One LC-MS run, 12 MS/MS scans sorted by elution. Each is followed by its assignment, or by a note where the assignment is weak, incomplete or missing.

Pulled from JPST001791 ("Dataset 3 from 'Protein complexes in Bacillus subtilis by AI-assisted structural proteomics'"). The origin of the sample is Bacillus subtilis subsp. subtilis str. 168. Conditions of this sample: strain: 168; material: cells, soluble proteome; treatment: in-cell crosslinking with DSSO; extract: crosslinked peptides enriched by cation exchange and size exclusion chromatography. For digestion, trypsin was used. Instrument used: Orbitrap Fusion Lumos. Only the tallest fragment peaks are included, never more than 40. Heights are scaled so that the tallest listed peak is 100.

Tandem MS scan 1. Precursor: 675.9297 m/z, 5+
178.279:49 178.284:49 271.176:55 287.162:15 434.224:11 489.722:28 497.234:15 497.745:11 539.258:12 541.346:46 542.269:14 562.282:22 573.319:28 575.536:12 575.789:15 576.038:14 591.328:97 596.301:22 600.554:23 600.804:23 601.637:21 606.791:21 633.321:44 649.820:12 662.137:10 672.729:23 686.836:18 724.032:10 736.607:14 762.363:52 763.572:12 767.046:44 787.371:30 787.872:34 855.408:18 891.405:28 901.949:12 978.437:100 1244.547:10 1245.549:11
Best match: no peptide assigned

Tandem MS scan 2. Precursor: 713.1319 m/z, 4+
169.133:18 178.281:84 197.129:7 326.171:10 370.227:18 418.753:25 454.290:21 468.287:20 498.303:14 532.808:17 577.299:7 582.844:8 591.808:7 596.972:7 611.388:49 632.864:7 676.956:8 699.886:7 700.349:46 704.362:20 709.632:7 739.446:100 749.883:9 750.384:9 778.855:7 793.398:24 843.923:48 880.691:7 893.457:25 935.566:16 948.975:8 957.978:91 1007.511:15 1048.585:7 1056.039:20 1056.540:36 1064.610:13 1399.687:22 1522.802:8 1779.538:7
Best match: VREIIQPVEVTSVPHSHQHVEGMIK (90%)
Calculated mass: 2848.5018 Da
Precursor error: -1.2 ppm
Protein: Chemotaxis protein CheV (cheV, P37599)
Peak assignments: 577.299 [y5], 1399.687 [y12], 700.349 [y12^2+], 749.883 [y13^2+], 793.398 [y14^2+], 843.923 [y15^2+], 893.457 [y16^2+], 957.978 [y17^2+], 1007.511 [y18^2+], 1056.039 [y19^2+], 704.362 [y19^3+], 498.303 [b4], 611.388 [b5], 739.446 [b6], 370.227 [b6^2+], 418.753 [b7^2+], 935.566 [b8], 468.287 [b8^2+], 1064.610 [b9], 532.808 [b9^2+], 632.864 [b11^2+], 948.975 [y17-18^2+], 169.133 [internal PV-28], 197.129 [internal PV], 326.171 [internal PVE], 750.384 [y13^2+ 13C], 1056.540 [y19^2+ 13C]

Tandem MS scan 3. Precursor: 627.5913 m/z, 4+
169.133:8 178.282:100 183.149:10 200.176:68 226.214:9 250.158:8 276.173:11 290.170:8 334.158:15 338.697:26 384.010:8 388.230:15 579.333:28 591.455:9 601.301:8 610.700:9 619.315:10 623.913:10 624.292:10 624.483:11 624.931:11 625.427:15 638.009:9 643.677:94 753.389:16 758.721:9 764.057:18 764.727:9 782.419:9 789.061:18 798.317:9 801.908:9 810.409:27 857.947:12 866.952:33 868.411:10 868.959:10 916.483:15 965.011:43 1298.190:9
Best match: no reliable match

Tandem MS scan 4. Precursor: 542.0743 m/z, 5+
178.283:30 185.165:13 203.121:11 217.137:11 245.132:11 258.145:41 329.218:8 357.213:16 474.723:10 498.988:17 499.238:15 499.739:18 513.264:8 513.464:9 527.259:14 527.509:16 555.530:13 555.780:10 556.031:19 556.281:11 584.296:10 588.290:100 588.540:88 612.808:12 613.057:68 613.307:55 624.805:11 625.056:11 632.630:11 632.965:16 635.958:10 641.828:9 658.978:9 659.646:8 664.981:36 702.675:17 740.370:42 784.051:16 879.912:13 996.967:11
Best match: SGLVMLLPHGYEGQGPEHSSGRIER (90%)
Calculated mass: 2705.3344 Da
Precursor error: +0.3 ppm
Protein: 2-oxoglutarate dehydrogenase E1 component (odhA, P23129)
Peak assignments: 584.296 [y10^2+], 612.808 [y11^2+], 879.912 [y16^2+], 632.630 [y17^3+], 996.967 [y18^2+], 664.981 [y18^3+], 702.675 [y19^3+], 740.370 [y20^3+], 784.051 [y21^3+], 513.264 [y23^5+], 258.145 [b3], 357.213 [b4], 527.259 [y9-17^2+], 329.218 [a4], 513.464 [y23^5+ 13C], 632.965 [y17^3+ 13C]

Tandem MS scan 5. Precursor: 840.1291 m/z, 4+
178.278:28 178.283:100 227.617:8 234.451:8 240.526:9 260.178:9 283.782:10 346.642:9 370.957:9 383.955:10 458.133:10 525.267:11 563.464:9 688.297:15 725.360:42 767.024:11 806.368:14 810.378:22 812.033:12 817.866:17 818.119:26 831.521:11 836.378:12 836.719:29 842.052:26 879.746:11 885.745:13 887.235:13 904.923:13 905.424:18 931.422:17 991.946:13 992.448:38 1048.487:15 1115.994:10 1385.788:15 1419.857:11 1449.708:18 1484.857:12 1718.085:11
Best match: unknown

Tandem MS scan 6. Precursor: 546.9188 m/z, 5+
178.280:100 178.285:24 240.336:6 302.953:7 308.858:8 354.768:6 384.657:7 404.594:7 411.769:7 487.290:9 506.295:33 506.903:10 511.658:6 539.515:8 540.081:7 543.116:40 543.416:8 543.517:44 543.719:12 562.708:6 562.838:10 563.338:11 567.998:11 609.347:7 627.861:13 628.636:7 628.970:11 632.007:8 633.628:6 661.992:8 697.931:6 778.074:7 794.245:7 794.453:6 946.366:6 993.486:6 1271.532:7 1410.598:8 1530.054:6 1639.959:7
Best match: unknown

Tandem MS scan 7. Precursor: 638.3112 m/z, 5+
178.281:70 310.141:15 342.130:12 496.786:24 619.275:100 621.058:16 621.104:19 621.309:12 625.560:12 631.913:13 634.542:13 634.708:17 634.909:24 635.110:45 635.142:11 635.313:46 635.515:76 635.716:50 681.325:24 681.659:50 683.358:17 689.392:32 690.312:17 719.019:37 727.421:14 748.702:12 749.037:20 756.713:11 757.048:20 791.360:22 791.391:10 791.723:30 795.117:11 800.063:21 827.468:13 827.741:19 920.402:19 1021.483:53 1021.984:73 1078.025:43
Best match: FYAAHHPFTMPVREDLELIETAPEDMK (60%)
Peak assignments: 619.275 [y5], 310.141 [y5^2+], 690.312 [y6], 791.360 [y7], 920.402 [y8], 1021.483 [b17^2+], 681.325 [b17^3+], 1078.025 [b18^2+], 719.019 [b18^3+], 756.713 [b19^3+], 634.708 [precursor-18^5+], 634.909 [precursor-17^5+], 342.130 [internal PED], 635.110 [precursor-17^5+ 13C], 635.313 [precursor-17^5+ 13C2], 635.515 [precursor-17^5+ 13C3], 681.659 [b17^3+ 13C], 757.048 [b19^3+ 13C], 1021.984 [b17^2+ 13C]

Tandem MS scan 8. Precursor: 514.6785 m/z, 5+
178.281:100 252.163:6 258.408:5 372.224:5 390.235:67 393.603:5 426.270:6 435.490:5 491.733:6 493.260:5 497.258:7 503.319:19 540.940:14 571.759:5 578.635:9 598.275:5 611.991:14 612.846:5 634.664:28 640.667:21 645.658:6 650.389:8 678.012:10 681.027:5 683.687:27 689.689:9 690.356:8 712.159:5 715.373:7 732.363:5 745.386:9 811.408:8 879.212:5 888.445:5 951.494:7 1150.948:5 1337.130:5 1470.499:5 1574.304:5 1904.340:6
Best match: KSPILVYGHMEPHMIVSFLGSVK (90%)
Calculated mass: 2568.3597 Da
Precursor error: -1.4 ppm
Protein: D-alanine--D-alanyl carrier protein ligase (dltA, P39581)
Peak assignments: 390.235 [y4], 503.319 [y5], 252.163 [y5^2+], 650.389 [y6], 715.373 [y19^3+], 426.270 [b4], 745.386 [b13^2+], 497.258 [b13^3+], 540.940 [b14^3+], 578.635 [b15^3+], 640.667 [b17^3+], 689.689 [b18^3+], 372.224 [y4-18], 951.494 [b17-18^2+]

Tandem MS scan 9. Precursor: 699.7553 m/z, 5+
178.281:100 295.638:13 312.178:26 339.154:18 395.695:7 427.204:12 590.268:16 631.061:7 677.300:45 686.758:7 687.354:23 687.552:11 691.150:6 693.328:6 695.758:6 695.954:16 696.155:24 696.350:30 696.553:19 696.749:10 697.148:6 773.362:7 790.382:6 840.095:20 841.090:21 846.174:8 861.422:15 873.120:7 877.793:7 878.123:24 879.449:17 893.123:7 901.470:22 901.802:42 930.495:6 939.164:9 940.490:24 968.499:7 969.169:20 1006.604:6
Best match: IQLRPVAIDEERFENRPM[Oxidation]M[Oxidation]YIALSYDHR (90%)
Calculated mass: 3493.7235 Da
Precursor error: +4.8 ppm
Protein: Dihydrolipoyllysine-residue succinyltransferase component of 2-oxoglutarate dehydrogenase complex (odhB, P16263)
Peak assignments: 312.178 [y2], 427.204 [y3], 590.268 [y4], 295.638 [y4^2+], 677.300 [y5], 339.154 [y5^2+], 790.382 [y6], 395.695 [y6^2+], 861.422 [y7], 1006.604 [b9], 841.090 [b20^3+], 969.169 [b24^3+], 773.362 [y6-17], 696.155 [precursor-18^5+], 696.350 [precursor-17^5+], 696.553 [precursor-17^5+ 13C], 696.749 [precursor-17^5+ 13C2]

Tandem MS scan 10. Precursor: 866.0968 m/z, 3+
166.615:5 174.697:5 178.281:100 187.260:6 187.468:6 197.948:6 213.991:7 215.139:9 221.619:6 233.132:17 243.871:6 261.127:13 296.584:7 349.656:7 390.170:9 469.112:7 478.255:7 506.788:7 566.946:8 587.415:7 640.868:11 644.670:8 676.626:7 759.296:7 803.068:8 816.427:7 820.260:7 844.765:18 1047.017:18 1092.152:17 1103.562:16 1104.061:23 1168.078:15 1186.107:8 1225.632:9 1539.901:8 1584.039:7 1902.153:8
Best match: no reliable match

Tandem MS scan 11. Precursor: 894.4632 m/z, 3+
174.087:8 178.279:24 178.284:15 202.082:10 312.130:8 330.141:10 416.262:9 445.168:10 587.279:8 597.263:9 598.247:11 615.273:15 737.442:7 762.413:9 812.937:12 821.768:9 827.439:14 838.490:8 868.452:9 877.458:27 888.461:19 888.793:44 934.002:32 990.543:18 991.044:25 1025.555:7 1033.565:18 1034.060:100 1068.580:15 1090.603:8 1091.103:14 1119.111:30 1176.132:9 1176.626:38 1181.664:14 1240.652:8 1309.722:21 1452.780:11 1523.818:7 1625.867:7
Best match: no confident match

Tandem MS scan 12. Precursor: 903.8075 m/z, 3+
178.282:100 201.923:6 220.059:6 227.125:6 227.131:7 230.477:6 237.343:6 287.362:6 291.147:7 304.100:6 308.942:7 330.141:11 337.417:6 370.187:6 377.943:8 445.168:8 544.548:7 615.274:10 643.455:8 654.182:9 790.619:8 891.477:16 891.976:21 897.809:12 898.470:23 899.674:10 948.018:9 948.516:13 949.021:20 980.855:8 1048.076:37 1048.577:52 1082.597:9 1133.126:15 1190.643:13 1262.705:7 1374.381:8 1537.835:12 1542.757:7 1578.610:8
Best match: none found